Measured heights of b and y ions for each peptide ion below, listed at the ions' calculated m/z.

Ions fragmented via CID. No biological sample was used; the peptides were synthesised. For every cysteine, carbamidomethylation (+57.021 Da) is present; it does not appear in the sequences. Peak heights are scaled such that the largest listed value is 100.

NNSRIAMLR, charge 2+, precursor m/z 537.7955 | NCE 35
- 175.119 → 53.91 (y1)
- 229.093 → 24.34 (b2)
- 288.203 → 16.05 (y2)
- 293.159 → 2.19 (b5²⁺)
- 302.186 → 1.19 (y5²⁺)
- 316.125 → 3.55 (b3)
- 380.237 → 8.17 (y6²⁺)
- 394.198 → 5.36 (b7²⁺)
- 419.243 → 24.56 (y3)
- 450.740 → 4.87 (b8²⁺)
- 472.226 → 56.30 (b4)
- 480.774 → 35.47 (y8²⁺)
- 490.281 → 61.52 (y4)
- 585.310 → 10.21 (b5)
- 603.365 → 54.83 (y5)
- 656.347 → 24.38 (b6)
- 759.466 → 7.42 (y6)
- 787.388 → 49.68 (b7)
- 846.498 → 28.10 (y7)
- 900.472 → 100.00 (b8)
- 960.541 → 14.55 (y8)

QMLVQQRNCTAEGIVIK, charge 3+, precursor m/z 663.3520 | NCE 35
- 260.106 → 6.49 (b2)
- 260.197 → 6.49 (y2)
- 265.189 → 0.16 (y5²⁺)
- 359.265 → 2.68 (y3)
- 365.229 → 0.35 (y7²⁺)
- 373.190 → 5.87 (b3)
- 442.742 → 1.42 (b7²⁺)
- 472.259 → 4.21 (b4)
- 472.349 → 4.21 (y4)
- 495.768 → 3.07 (y9²⁺)
- 499.764 → 2.55 (b8²⁺)
- 529.371 → 7.44 (y5)
- 552.790 → 2.56 (y10²⁺)
- 600.317 → 4.00 (b5)
- 630.303 → 0.99 (b10²⁺)
- 630.840 → 22.72 (y11²⁺)
- 694.869 → 43.95 (y12²⁺)
- 728.376 → 1.21 (b6)
- 729.451 → 15.42 (y7)
- 730.343 → 7.06 (b12²⁺)
- 758.853 → 100.00 (b13²⁺)
- 758.899 → 100.00 (y13²⁺)
- 808.433 → 43.19 (y14²⁺)
- 815.395 → 1.83 (b14²⁺)
- 830.498 → 10.82 (y8)
- 864.930 → 60.06 (b15²⁺)
- 864.975 → 60.06 (y15²⁺)
- 884.477 → 0.67 (b7)
- 921.472 → 4.68 (b16²⁺)
- 930.495 → 3.59 (y16²⁺)
- 990.529 → 3.91 (y9)
- 998.520 → 0.49 (b8)
- 1104.572 → 2.38 (y10)
- 1259.598 → 0.14 (b10)

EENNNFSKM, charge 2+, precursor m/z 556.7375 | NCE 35
- 150.058 → 0.07 (y1)
- 256.630 → 0.17 (y4²⁺)
- 259.092 → 8.33 (b2)
- 278.153 → 60.64 (y2)
- 313.652 → 0.98 (y5²⁺)
- 365.185 → 100.00 (y3)
- 370.673 → 0.24 (y6²⁺)
- 373.135 → 2.42 (b3)
- 427.695 → 22.01 (y7²⁺)
- 482.212 → 14.86 (b8²⁺)
- 487.178 → 2.95 (b4)
- 492.216 → 4.93 (y8²⁺)
- 512.254 → 74.51 (y4)
- 601.221 → 9.64 (b5)
- 626.297 → 33.30 (y5)
- 740.340 → 20.90 (y6)
- 748.290 → 15.91 (b6)
- 835.322 → 19.53 (b7)
- 854.383 → 31.13 (y7)
- 963.417 → 22.14 (b8)
- 983.425 → 0.55 (y8)

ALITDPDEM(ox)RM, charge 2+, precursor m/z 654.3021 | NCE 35
- 185.128 → 0.95 (b2)
- 298.213 → 13.64 (b3)
- 306.159 → 0.79 (y2)
- 397.662 → 5.37 (y6²⁺)
- 399.260 → 12.05 (b4)
- 453.195 → 5.66 (y3)
- 455.176 → 2.96 (y7²⁺)
- 505.700 → 6.07 (y8²⁺)
- 514.287 → 30.25 (b5)
- 562.242 → 54.44 (y9²⁺)
- 579.777 → 3.48 (b10²⁺)
- 582.237 → 3.78 (y4)
- 611.340 → 1.13 (b6)
- 618.784 → 2.26 (y10²⁺)
- 697.264 → 1.98 (y5)
- 726.367 → 0.97 (b7)
- 794.317 → 100.00 (y6)
- 855.409 → 3.65 (b8)
- 909.344 → 37.43 (y7)
- 1002.445 → 0.83 (b9)
- 1010.392 → 53.66 (y8)
- 1123.476 → 8.34 (y9)
- 1158.546 → 0.10 (b10)
- 1236.560 → 0.02 (y10)

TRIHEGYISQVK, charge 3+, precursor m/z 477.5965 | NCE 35
- 129.582 → 0.30 (b2²⁺)
- 147.113 → 9.59 (y1)
- 186.124 → 1.08 (b3²⁺)
- 231.140 → 1.53 (y4²⁺)
- 246.181 → 6.95 (y2)
- 254.653 → 22.62 (b4²⁺)
- 258.156 → 8.79 (b2)
- 287.682 → 4.98 (y5²⁺)
- 319.174 → 63.33 (b5²⁺)
- 347.685 → 76.71 (b6²⁺)
- 369.213 → 13.31 (y6²⁺)
- 371.240 → 4.50 (b3)
- 374.240 → 7.85 (y3)
- 429.217 → 86.87 (b7²⁺)
- 461.272 → 100.00 (y4)
- 462.245 → 40.67 (y8²⁺)
- 485.759 → 17.94 (b8²⁺)
- 508.299 → 88.96 (b4)
- 529.275 → 15.71 (b9²⁺)
- 530.775 → 6.42 (y9²⁺)
- 574.356 → 74.90 (y5)
- 587.317 → 11.21 (y10²⁺)
- 593.304 → 45.80 (b10²⁺)
- 637.342 → 10.35 (b5)
- 642.838 → 30.93 (b11²⁺)
- 665.367 → 5.81 (y11²⁺)
- 694.363 → 15.16 (b6)
- 737.419 → 28.54 (y6)
- 794.441 → 64.16 (y7)
- 857.426 → 12.36 (b7)
- 923.483 → 12.99 (y8)
- 970.510 → 3.80 (b8)
- 1057.542 → 0.60 (b9)
- 1185.601 → 0.90 (b10)

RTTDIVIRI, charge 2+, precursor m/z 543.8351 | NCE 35
- 250.681 → 0.03 (y4²⁺)
- 258.156 → 3.08 (b2)
- 288.203 → 2.27 (y2)
- 294.161 → 0.17 (b5²⁺)
- 307.223 → 0.09 (y5²⁺)
- 343.695 → 0.78 (b6²⁺)
- 359.204 → 2.19 (b3)
- 400.237 → 0.49 (b7²⁺)
- 401.287 → 1.95 (y3)
- 415.261 → 1.53 (y7²⁺)
- 465.785 → 12.57 (y8²⁺)
- 474.231 → 100.00 (b4)
- 478.288 → 43.02 (b8²⁺)
- 500.355 → 27.03 (y4)
- 587.315 → 7.50 (b5)
- 613.440 → 93.36 (y5)
- 686.383 → 22.73 (b6)
- 728.466 → 2.73 (y6)
- 799.467 → 17.87 (b7)
- 829.514 → 5.05 (y7)
- 930.562 → 9.82 (y8)
- 955.568 → 0.56 (b8)

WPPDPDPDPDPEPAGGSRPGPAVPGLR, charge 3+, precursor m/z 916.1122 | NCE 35
- 271.176 → 0.01 (y5²⁺)
- 284.139 → 0.82 (b2)
- 288.203 → 0.06 (y2)
- 345.224 → 0.03 (y3)
- 355.221 → 0.14 (y7²⁺)
- 381.192 → 0.22 (b3)
- 383.732 → 0.04 (y8²⁺)
- 432.259 → 0.15 (y9²⁺)
- 442.277 → 0.52 (y4)
- 496.219 → 4.04 (b4)
- 510.309 → 0.20 (y10²⁺)
- 541.346 → 0.17 (y5)
- 553.825 → 0.04 (y11²⁺)
- 582.336 → 0.37 (y12²⁺)
- 593.272 → 0.04 (b5)
- 610.847 → 0.77 (y13²⁺)
- 612.383 → 0.11 (y6)
- 646.365 → 0.07 (y14²⁺)
- 694.891 → 11.04 (y15²⁺)
- 708.299 → 7.55 (b6)
- 709.436 → 2.51 (y7)
- 759.413 → 0.14 (y16²⁺)
- 766.457 → 0.12 (y8)
- 805.352 → 0.14 (b7)
- 807.939 → 100.00 (y17²⁺)
- 863.510 → 2.03 (y9)
- 865.453 → 0.42 (y18²⁺)
- 920.378 → 0.39 (b8)
- 942.413 → 0.48 (b18²⁺)
- 971.492 → 0.34 (y20²⁺)
- 1017.431 → 0.11 (b9)
- 1020.019 → 31.32 (y21²⁺)
- 1067.977 → 0.21 (b21²⁺)
- 1077.532 → 0.29 (y22²⁺)
- 1103.495 → 0.09 (b22²⁺)
- 1132.458 → 10.11 (b10)
- 1153.030 → 0.25 (b23²⁺)
- 1163.664 → 0.05 (y12)
- 1201.556 → 0.14 (b24²⁺)
- 1230.067 → 0.13 (b25²⁺)
- 1291.723 → 0.01 (y14)
- 1358.554 → 0.88 (b12)
- 1388.776 → 0.27 (y15)
- 1455.606 → 0.06 (b13)
- 1526.643 → 0.04 (b14)
- 1583.665 → 0.07 (b15)
- 1614.871 → 1.09 (y17)
- 1640.686 → 0.02 (b16)

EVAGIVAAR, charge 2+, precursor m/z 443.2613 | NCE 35
- 175.119 → 4.94 (y1)
- 208.634 → 0.07 (y4²⁺)
- 229.118 → 5.80 (b2)
- 246.156 → 8.61 (y2)
- 265.176 → 1.00 (y5²⁺)
- 293.687 → 0.78 (y6²⁺)
- 300.155 → 2.14 (b3)
- 317.193 → 35.25 (y3)
- 329.206 → 15.64 (y7²⁺)
- 357.177 → 1.49 (b4)
- 378.740 → 0.24 (y8²⁺)
- 416.262 → 100.00 (y4)
- 470.261 → 8.87 (b5)
- 529.346 → 7.79 (y5)
- 569.329 → 2.00 (b6)
- 586.367 → 10.60 (y6)
- 640.366 → 1.93 (b7)
- 657.404 → 18.68 (y7)
- 711.404 → 2.47 (b8)
- 756.473 → 0.13 (y8)

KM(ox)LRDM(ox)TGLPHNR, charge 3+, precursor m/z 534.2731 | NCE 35
- 175.119 → 5.34 (y1)
- 195.114 → 0.95 (b3²⁺)
- 213.614 → 2.65 (y3²⁺)
- 262.140 → 17.70 (y4²⁺)
- 273.165 → 0.39 (b4²⁺)
- 276.138 → 3.81 (b2)
- 289.162 → 4.19 (y2)
- 318.682 → 1.07 (y5²⁺)
- 330.679 → 3.49 (b5²⁺)
- 347.193 → 0.72 (y6²⁺)
- 389.222 → 0.94 (b3)
- 397.717 → 1.39 (y7²⁺)
- 404.196 → 3.95 (b6²⁺)
- 426.221 → 8.00 (y3)
- 454.720 → 4.23 (b7²⁺)
- 471.235 → 5.62 (y8²⁺)
- 483.231 → 5.08 (b8²⁺)
- 523.274 → 100.00 (y4)
- 528.748 → 10.48 (y9²⁺)
- 545.323 → 0.77 (b4)
- 588.299 → 4.87 (b10²⁺)
- 636.358 → 12.43 (y5)
- 656.829 → 6.14 (b11²⁺)
- 660.350 → 4.12 (b5)
- 663.341 → 20.87 (y11²⁺)
- 693.379 → 9.58 (y6)
- 713.850 → 12.43 (b12²⁺)
- 736.858 → 65.58 (y12²⁺)
- 794.427 → 1.62 (y7)
- 807.385 → 1.13 (b6)
- 908.433 → 0.58 (b7)
- 941.462 → 2.03 (y8)
- 965.454 → 0.59 (b8)
- 1078.538 → 3.31 (b9)
- 1175.591 → 0.03 (b10)

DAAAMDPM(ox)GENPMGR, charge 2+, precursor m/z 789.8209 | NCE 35
- 232.140 → 2.88 (y2)
- 258.108 → 12.66 (b3)
- 329.146 → 18.14 (b4)
- 363.181 → 1.28 (y3)
- 454.192 → 0.23 (y8²⁺)
- 460.186 → 53.03 (b5)
- 460.234 → 53.03 (y4)
- 502.718 → 15.06 (y9²⁺)
- 560.232 → 3.80 (y10²⁺)
- 574.277 → 31.91 (y5)
- 575.213 → 32.13 (b6)
- 625.752 → 12.82 (y11²⁺)
- 661.270 → 39.09 (y12²⁺)
- 672.266 → 2.93 (b7)
- 696.789 → 31.25 (y13²⁺)
- 703.319 → 3.46 (y6)
- 732.307 → 8.14 (y14²⁺)
- 760.341 → 17.20 (y7)
- 819.301 → 10.74 (b8)
- 876.323 → 2.02 (b9)
- 907.376 → 3.65 (y8)
- 1004.429 → 92.87 (y9)
- 1005.365 → 48.44 (b10)
- 1119.408 → 100.00 (b11)
- 1119.456 → 100.00 (y10)
- 1216.461 → 1.09 (b12)
- 1250.496 → 27.08 (y11)
- 1321.533 → 5.10 (y12)
- 1347.501 → 11.82 (b13)
- 1392.570 → 1.06 (y13)
- 1404.523 → 3.16 (b14)
- 1463.608 → 0.20 (y14)

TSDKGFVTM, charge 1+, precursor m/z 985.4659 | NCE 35
- 304.114 → 1.79 (b3)
- 350.174 → 0.25 (y3)
- 432.209 → 11.31 (b4)
- 489.230 → 5.77 (b5)
- 497.243 → 0.73 (y4)
- 554.264 → 1.00 (y5)
- 636.299 → 29.69 (b6)
- 682.359 → 12.99 (y6)
- 735.367 → 100.00 (b7)
- 797.386 → 10.29 (y7)
- 836.415 → 44.26 (b8)
- 884.418 → 1.04 (y8)